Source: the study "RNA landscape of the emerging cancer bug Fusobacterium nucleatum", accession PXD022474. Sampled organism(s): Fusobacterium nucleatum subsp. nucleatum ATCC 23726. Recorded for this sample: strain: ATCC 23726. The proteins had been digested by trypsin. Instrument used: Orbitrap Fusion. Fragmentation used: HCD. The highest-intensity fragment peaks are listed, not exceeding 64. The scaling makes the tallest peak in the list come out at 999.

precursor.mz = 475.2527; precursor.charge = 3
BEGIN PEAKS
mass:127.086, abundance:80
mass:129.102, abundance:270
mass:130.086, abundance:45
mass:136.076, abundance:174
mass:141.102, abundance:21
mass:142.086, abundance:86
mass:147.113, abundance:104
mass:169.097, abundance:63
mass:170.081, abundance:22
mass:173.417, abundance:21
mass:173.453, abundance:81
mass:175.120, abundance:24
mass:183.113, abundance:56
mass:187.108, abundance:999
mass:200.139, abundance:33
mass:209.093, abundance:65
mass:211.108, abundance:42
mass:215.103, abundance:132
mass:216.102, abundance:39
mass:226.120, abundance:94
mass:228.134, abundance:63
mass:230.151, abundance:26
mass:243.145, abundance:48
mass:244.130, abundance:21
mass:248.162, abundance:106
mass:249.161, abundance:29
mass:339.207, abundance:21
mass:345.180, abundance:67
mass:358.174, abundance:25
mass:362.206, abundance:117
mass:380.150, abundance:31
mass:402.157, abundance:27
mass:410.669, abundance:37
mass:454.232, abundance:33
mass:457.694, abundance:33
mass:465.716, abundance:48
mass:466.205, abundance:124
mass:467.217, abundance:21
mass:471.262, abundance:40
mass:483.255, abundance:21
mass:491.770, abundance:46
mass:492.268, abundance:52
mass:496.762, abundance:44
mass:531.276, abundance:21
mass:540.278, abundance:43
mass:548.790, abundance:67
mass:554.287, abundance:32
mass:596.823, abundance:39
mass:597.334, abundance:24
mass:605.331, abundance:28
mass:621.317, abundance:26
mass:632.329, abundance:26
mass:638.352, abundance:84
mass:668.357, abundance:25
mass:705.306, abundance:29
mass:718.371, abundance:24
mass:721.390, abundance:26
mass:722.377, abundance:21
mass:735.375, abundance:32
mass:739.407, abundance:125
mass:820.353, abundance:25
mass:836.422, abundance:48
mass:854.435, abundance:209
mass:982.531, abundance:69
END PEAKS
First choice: DVLNKDTYLNTK [confident]
Molecular formula: C62H102N16O22
Precursor mass error: +0.6 ppm
Intensity explained: 71%
Bond coverage: 9 of 11
Organism: Fusobacterium nucleatum
Stretches of unproven order: D1-V2, Y8-L9
Peak annotations:
y1	147.113
y2	248.162
y3	362.206
y5	638.352
y6	739.407
y7	854.435
y8	982.531
y8++	491.770
y9++	548.790
y10++	605.331
b2	215.103
y1-H2O	129.102
y1-NH3	130.086
y2-H2O	230.151
y3-NH3	345.180
y5-NH3	621.317
y6-H2O	721.390
y6-NH3	722.377
y7-H2O	836.422
y8-NH3++	483.255
y9-NH3++	540.278
y10-NH3++	596.823
a2	187.108
internal LN-CO	200.139
internal NT	216.102
internal LN	228.134
internal NK	243.145
internal KD	244.130
internal NKD	358.174
internal DTY	380.150
internal LNKD	471.262
immonium Y	136.076
y8++ 13C	492.268